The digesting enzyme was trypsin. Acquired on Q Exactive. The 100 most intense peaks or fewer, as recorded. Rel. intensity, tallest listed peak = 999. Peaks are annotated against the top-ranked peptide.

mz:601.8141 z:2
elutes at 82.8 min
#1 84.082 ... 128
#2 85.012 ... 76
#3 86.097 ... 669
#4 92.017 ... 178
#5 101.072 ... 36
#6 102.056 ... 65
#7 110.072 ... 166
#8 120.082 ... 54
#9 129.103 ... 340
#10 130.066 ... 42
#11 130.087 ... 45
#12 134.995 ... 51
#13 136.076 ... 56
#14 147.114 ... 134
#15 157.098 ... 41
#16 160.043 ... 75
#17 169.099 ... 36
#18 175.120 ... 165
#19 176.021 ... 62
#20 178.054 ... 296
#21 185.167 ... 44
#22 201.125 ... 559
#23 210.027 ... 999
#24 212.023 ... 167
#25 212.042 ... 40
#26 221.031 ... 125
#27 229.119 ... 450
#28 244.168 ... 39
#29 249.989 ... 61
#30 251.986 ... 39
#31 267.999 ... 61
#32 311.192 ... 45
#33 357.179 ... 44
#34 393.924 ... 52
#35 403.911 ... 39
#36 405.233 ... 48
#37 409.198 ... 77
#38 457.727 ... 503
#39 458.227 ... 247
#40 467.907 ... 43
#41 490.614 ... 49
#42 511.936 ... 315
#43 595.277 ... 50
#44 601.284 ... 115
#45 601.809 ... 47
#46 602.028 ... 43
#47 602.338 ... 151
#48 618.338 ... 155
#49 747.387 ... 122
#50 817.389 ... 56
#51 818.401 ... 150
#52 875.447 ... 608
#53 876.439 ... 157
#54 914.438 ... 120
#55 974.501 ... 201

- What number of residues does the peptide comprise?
  Peptide length = 11 residues.

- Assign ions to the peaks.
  {"175.120": "y1 +R", "405.233": "y3 +VM", "618.338": "y5 +NV", "747.387": "y6 +E", "875.447": "y8 +GA", "974.501": "y9 +V", "229.119": "b2 +DI", "201.125": "a2", "357.179": "int(VGAE)", "86.097": "immonium L/I", "102.056": "immonium E"}

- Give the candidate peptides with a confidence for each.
  DIVGAENVVMR
Reliability: 99%

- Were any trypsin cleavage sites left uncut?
  Zero.